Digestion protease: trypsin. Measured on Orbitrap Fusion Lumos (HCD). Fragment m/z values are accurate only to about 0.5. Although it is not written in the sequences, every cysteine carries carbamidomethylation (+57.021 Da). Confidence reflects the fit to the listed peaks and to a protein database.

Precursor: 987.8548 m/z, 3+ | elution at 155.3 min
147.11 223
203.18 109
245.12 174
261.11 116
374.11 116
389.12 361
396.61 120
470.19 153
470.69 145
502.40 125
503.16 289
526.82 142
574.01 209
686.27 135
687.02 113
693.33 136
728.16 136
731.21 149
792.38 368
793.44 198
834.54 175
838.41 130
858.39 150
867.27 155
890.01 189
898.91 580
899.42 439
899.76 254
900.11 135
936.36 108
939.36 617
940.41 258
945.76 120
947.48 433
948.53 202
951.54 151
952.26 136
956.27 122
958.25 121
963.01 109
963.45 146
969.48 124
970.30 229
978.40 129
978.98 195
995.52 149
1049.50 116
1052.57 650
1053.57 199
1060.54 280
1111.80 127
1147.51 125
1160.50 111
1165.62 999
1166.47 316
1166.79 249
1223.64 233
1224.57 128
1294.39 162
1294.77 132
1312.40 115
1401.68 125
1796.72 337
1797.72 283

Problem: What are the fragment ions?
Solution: 147.11 is y1, 389.12 is y3, 686.27 is y6, 947.48 is y8, 1060.54 is y9, 1223.64 is y10, 1294.77 is y11, 1796.72 is y15, 898.91 is y15++, 693.33 is b8, 792.38 is b9, 396.61 is b9++, 939.36 is b10, 470.19 is b10++, 1052.57 is b11, 526.82 is b11++, 1165.62 is b12, 834.54 is b16++, 951.54 is b18++, 890.01 is y15-H2O++, 793.44 is b9 M+1, 940.41 is b10 M+1, 948.53 is y8 M+1, 1053.57 is b11 M+1, 1166.47 is b12 M+1, 1224.57 is y10 M+1, 1797.72 is y15 M+1

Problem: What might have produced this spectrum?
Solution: IGHGGSALVFLLPM(ox)EEAYINFLAINQK (confidence 0.99)

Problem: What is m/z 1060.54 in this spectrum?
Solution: The identity of the m/z 1060.54 peak is y9: the last 9 residues (INFLAINQK), charge 1+.

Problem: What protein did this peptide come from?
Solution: ATP-dependent RNA helicase DDX55 (Ddx55, Q6ZPL9), residues 362 to 388.

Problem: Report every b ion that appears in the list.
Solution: b8, b9, b10, b11, b12, b16 and b18.

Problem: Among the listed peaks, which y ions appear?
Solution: y1, y3, y6, y8, y9, y10, y11 and y15.